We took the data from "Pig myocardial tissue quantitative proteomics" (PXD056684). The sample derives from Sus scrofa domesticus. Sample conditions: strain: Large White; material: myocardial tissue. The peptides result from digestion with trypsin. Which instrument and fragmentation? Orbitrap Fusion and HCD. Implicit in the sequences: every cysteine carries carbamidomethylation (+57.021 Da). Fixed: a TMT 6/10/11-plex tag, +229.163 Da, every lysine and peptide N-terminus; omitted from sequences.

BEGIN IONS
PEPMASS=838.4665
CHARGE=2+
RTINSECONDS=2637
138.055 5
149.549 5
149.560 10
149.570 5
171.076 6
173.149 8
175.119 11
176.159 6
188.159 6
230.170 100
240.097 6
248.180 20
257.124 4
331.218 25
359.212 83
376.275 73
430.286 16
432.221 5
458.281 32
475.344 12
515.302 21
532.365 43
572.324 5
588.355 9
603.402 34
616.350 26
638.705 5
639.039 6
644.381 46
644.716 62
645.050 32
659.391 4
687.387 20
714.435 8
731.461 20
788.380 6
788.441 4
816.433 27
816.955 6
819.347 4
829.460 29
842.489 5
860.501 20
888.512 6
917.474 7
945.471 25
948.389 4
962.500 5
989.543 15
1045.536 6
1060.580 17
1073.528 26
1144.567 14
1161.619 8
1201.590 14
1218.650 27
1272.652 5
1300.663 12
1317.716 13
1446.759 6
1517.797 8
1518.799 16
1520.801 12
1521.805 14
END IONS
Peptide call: EVGTAEEQAGVK
Confidence in the match: secure
Lower-ranked matches: none found
PTMs: only the fixed ones; Calculated mass: 1674.9194 Da; Error: -0.6 ppm; Explained intensity: 69%; Backbone bonds with an ion: 11 of 11; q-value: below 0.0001; Measured neutral mass: 1674.918 Da
Matched peaks:
- 376.275: y1
- 475.344: y2
- 532.365: y3
- 603.402: y4
- 731.461: y5
- 860.501: y6
- 989.543: y7
- 1060.580: y8
- 1218.650: y10
- 1317.716: y11
- 359.212: b1
- 458.281: b2
- 515.302: b3
- 616.350: b4
- 687.387: b5
- 816.433: b6
- 945.471: b7
- 1073.528: b8
- 1144.567: b9
- 1201.590: b10
- 1300.663: b11
- 714.435: y5-NH3
- 842.489: y6-H2O
- 331.218: a1
- 430.286: a2
- 588.355: a4
- 659.391: a5
- 917.474: a7
- 1045.536: a8
- 829.460: prec-H2O²⁺
- 257.124: int. QAG
- 230.170: cleaved tag